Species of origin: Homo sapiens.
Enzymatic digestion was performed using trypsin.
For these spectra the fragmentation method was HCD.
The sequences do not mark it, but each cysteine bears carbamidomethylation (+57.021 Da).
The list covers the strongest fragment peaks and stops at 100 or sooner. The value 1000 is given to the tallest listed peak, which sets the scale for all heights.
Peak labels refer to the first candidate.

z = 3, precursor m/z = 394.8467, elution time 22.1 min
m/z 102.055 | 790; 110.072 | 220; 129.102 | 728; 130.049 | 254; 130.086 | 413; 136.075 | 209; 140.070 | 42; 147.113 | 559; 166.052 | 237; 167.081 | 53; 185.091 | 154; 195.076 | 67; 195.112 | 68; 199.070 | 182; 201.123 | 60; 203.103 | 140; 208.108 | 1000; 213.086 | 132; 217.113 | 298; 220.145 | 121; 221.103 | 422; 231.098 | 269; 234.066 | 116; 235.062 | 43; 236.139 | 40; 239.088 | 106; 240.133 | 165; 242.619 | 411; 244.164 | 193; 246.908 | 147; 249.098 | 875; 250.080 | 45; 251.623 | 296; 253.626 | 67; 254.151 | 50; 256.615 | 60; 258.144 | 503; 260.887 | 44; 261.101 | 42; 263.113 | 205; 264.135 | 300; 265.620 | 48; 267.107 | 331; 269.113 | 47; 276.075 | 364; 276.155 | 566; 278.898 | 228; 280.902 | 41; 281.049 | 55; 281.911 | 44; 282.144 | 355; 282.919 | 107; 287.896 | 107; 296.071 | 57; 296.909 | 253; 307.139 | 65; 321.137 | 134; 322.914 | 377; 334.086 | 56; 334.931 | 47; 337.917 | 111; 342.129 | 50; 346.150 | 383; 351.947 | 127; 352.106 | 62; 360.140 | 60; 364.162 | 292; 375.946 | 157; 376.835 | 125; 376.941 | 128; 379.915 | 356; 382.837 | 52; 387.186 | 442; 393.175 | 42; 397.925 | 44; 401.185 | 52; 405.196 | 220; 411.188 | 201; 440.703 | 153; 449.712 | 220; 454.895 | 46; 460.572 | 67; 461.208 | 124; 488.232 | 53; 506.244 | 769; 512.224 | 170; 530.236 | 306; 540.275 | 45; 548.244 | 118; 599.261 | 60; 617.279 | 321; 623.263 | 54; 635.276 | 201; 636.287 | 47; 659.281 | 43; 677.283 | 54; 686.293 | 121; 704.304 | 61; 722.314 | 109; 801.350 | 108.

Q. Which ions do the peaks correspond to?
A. y1 = 147.113 | y2 = 276.155 | y3 = 405.196 | y3++ = 203.103 | y4 = 506.244 | y4++ = 253.626 | y6 = 722.314 | b2 = 267.107 | b3 = 364.162 | b4 = 461.208 | b5 = 548.244 | b6 = 677.283 | y1-H2O = 129.102 | y1-NH3 = 130.086 | y2-H2O = 258.144 | y3-H2O = 387.186 | y4-H2O = 488.232 | y5-H2O = 617.279 | y6-H2O = 704.304 | y7-H2O = 801.350 | y7-H2O++ = 401.185 | y8-H2O++ = 449.712 | b2-H2O = 249.098 | b3-H2O = 346.150 | b5-H2O = 530.236 | b5-H2O++ = 265.620 | b6-H2O = 659.281 | a1 = 102.055 | internal PS-H2O = 167.081 | internal PS = 185.091 | internal PP = 195.112 | internal ET-H2O = 213.086 | internal ET = 231.098 | internal PPS-H2O = 264.135 | internal PPS = 282.144 | internal ETE-H2O = 342.129 | internal ETE = 360.140 | internal PPSE = 411.188 | imm H = 110.072

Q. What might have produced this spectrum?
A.
  EHPPSETEEK [99%]

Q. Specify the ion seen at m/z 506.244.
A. Peak at m/z 506.244, assigned y4: the last 4 residues (TEEK), charge 1+.

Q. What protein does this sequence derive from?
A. Malonyl-CoA decarboxylase, mitochondrial (MLYCD, O95822), residues 271 to 280.